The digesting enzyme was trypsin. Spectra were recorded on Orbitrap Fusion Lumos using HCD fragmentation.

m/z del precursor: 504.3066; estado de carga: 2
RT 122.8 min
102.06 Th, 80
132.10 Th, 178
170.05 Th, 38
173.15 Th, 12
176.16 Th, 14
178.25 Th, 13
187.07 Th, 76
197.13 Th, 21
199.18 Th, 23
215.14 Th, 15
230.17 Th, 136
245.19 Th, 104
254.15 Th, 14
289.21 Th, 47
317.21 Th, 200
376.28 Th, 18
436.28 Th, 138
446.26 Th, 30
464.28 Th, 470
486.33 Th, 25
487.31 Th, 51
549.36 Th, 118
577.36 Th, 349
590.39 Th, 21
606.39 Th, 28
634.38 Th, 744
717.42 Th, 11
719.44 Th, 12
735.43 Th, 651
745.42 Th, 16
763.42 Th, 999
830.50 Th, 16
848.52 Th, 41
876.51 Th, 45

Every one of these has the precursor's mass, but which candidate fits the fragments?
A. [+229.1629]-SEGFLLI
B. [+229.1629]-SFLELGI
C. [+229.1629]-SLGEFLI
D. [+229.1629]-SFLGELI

Best fit: D

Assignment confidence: very high
Interpreted peaks:
- 102.06: E immonium
- 132.10: y1
- 187.07: int. GE
- 230.17: tag ion
- 245.19: y2
- 289.21: a1
- 317.21: b1
- 436.28: a2
- 446.26: b2-18
- 464.28: b2
- 549.36: a3
- 577.36: b3
- 606.39: a4
- 634.38: b4
- 735.43: a5
- 745.42: b5-18
- 763.42: b5
- 848.52: a6
- 876.51: b6